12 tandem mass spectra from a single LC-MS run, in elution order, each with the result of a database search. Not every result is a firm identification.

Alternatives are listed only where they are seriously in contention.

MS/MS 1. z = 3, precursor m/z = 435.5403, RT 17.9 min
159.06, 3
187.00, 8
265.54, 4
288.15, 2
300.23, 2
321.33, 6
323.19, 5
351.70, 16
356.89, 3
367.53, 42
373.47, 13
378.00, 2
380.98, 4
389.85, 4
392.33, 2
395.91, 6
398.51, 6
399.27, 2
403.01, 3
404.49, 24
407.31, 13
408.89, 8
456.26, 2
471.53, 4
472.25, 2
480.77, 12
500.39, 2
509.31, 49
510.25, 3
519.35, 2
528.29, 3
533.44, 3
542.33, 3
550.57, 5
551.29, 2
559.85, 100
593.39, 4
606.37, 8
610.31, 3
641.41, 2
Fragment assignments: -
Interpretation: unassigned

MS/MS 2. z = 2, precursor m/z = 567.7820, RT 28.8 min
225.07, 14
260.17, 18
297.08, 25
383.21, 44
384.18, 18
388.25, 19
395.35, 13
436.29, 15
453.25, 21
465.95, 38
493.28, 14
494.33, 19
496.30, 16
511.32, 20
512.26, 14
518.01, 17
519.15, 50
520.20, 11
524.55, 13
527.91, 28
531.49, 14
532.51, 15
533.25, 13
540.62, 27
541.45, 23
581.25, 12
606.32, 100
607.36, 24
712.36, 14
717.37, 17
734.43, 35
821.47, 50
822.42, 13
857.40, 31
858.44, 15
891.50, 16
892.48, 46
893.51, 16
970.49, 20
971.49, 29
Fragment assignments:
260.17: y_2
388.25: y_3
519.15: y_4
606.32: y_5
734.43: y_6
821.47: y_7
892.48: y_8
717.37: y_6-NH3
225.07: b_2-H2O
297.08: b_3-NH3
383.21: b_4-H2O
511.32: b_5-H2O
857.40: b_8-H2O
970.49: b_9-H2O
971.49: b_9-NH3
520.20: y_4 M+1
607.36: y_5 M+1
822.42: y_7 M+1
858.44: b_8-H2O M+1
893.51: y_8 M+1
Interpretation: QNASQSMQIK (prob. 0.99)
Precursor mass error: -0.4 ppm
From protein: DNA ligase (ligA, Q601T8)

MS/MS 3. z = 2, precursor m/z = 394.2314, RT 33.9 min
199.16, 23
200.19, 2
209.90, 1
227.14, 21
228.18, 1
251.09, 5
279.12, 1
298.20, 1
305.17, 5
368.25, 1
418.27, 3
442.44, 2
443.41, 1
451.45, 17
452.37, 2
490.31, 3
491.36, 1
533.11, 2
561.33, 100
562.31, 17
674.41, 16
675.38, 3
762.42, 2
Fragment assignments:
490.31: y_4
561.33: y_5
674.41: y_6
227.14: b_2
298.20: b_3
199.16: a_2
491.36: y_4 M+1
562.31: y_5 M+1
675.38: y_6 M+1
Interpretation: ILADVEK (prob. 0.70); alternatively none of these (prob. 0.30)

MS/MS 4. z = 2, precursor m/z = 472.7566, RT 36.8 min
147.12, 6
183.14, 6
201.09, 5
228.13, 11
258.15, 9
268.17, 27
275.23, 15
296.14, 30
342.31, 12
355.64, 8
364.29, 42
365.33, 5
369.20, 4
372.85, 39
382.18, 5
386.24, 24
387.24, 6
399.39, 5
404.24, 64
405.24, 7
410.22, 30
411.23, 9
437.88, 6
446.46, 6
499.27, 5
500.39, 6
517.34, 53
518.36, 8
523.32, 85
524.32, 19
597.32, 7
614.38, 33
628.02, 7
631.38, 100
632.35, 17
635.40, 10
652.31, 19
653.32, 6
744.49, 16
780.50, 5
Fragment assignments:
147.12: y_1
275.23: y_2
404.24: y_3
517.34: y_4
631.38: y_5
744.49: y_6
372.85: y_6++
201.09: b_2
258.15: y_2-NH3
386.24: y_3-H2O
499.27: y_4-H2O
500.39: y_4-NH3
614.38: y_5-NH3
399.39: y_7-H2O++
183.14: b_2-H2O
296.14: b_3-H2O
410.22: b_4-H2O
523.32: b_5-H2O
652.31: b_6-H2O
780.50: b_7-H2O
405.24: y_3 M+1
518.36: y_4 M+1
632.35: y_5 M+1
Interpretation: EAINLEQK (prob. 0.99)
Precursor mass error: +1.3 ppm
From protein: Dihydrolipoyl dehydrogenase (pdhD, Q600F1)

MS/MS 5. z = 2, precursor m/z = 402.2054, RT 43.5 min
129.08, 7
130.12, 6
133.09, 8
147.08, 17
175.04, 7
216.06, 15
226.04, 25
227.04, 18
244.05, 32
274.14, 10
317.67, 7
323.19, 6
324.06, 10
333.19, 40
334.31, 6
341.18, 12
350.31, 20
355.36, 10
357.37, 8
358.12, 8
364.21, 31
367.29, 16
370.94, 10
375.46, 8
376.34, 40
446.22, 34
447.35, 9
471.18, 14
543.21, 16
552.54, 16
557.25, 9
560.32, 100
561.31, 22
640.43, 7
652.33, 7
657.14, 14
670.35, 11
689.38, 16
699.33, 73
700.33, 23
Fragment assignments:
147.08: y_1
333.19: y_2
446.22: y_3
560.32: y_5
689.38: y_6
244.05: b_2
358.12: b_4
471.18: b_5
657.14: b_6
129.08: y_1-H2O
543.21: y_5-NH3
226.04: b_2-H2O
216.06: a_2
447.35: y_3 M+1
561.31: y_5 M+1
Interpretation: NEGGIWK (prob. 0.70); alternatively NELNSAR (prob. 0.15); alternatively none of these (prob. 0.15)

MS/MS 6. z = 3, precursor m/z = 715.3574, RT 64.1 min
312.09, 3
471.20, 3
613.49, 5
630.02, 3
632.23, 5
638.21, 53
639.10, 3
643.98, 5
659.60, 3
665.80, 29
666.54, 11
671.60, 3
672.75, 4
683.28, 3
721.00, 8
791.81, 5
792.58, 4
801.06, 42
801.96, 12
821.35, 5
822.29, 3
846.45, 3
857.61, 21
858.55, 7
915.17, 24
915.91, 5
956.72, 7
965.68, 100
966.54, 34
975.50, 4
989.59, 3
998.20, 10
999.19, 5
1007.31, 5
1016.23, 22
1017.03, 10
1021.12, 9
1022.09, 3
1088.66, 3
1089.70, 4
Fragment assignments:
846.45: y_7
975.50: y_8
1088.66: y_9
721.00: y_13++
801.06: y_14++
857.61: y_15++
915.17: y_16++
965.68: y_17++
1016.23: y_18++
638.21: y_17-H2O+++
Interpretation: ITTDLC[Carbamidomethyl]GGTHIENTELLEK (prob. 0.99)
Precursor mass error: +1.7 ppm
From protein: Alanine--tRNA ligase (alaS, Q601M2)

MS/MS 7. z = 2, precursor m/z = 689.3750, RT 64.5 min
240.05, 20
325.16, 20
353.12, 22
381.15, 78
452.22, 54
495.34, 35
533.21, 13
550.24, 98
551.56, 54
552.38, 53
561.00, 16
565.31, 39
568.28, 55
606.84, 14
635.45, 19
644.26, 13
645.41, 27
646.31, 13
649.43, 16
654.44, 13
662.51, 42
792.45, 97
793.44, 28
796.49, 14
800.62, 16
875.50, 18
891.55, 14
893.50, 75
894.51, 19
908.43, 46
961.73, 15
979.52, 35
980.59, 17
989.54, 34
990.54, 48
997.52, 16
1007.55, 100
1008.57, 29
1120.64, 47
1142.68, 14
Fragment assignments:
381.15: y_3
452.22: y_4
565.31: y_5
792.45: y_7
893.50: y_8
1007.55: y_9
1120.64: y_10
561.00: y_10++
997.52: b_9
875.50: y_8-H2O
240.05: b_2-H2O
353.12: b_3-H2O
568.28: b_5-H2O
908.43: b_8-H2O
979.52: b_9-H2O
793.44: y_7 M+1
894.51: y_8 M+1
980.59: b_9-H2O M+1
1008.57: y_9 M+1
Interpretation: EQINTLNLAYAK (prob. 0.99)
Precursor mass error: +4.0 ppm
From protein: Chromosome partition protein Smc (p115, Q5ZZM9)

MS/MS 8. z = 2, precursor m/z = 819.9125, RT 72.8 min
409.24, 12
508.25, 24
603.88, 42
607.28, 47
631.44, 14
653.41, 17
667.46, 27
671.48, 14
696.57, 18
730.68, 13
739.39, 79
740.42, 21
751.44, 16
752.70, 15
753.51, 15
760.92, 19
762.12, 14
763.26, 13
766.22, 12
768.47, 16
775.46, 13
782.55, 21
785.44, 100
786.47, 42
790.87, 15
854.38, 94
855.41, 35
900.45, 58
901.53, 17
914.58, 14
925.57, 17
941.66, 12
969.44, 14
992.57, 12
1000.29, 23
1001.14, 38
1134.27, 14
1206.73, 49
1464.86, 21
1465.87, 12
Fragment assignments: -
Interpretation: no peptide assigned

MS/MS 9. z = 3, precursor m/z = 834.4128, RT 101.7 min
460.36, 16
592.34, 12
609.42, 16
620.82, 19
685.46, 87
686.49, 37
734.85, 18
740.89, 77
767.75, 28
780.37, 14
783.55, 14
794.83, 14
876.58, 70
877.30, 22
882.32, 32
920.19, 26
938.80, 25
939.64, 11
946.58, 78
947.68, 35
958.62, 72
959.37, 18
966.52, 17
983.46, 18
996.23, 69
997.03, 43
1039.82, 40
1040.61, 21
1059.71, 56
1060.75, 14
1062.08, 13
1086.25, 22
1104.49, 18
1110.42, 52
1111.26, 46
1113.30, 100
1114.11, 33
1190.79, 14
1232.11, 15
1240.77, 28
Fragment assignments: -
Interpretation: no confident match

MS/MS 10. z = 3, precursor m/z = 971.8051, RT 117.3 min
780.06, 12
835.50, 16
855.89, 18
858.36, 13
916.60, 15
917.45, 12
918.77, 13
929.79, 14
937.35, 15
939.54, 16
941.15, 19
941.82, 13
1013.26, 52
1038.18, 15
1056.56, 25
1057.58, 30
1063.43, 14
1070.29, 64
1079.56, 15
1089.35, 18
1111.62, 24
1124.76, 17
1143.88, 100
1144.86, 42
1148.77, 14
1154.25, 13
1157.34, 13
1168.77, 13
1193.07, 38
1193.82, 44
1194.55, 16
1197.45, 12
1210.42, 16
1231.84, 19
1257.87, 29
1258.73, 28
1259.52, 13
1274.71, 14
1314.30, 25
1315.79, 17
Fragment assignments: -
Interpretation: none found

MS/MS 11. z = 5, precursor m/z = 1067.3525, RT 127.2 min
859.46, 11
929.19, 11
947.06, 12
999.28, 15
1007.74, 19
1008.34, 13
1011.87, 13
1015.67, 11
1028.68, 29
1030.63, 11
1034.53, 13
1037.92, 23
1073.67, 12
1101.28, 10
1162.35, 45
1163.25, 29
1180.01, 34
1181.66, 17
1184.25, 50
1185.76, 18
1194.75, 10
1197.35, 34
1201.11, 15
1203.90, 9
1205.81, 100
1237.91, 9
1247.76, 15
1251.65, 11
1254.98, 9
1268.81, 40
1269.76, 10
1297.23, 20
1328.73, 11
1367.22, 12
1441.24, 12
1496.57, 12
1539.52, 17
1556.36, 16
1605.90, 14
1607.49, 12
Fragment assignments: -
Interpretation: unknown

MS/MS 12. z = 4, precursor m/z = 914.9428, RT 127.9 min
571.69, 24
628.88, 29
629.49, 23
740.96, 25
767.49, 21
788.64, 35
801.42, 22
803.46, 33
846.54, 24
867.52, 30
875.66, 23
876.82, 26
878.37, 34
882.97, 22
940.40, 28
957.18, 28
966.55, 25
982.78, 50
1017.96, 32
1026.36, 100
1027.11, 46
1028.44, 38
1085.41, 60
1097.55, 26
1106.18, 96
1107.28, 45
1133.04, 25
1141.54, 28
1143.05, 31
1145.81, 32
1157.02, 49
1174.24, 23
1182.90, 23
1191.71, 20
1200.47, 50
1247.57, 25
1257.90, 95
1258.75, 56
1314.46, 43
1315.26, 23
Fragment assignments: -
Interpretation: unidentified

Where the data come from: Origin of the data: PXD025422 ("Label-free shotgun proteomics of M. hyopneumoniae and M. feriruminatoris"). Organisms in this study: Mesomycoplasma hyopneumoniae 232 and Mycoplasma feriruminatoris. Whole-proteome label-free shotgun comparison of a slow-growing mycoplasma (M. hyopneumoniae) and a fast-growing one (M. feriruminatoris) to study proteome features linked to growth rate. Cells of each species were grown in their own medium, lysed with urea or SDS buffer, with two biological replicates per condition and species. Sample details: strain: 232; material: cells; medium: Hayflick medium without glucose with 0.5% sodium pyruvate; time: 48 h growth. Proteolytic enzyme: trypsin. Acquisition details: instrument LTQ Orbitrap Velos, fragmentation CID. Expect fragment mass errors of up to 0.5 m/z.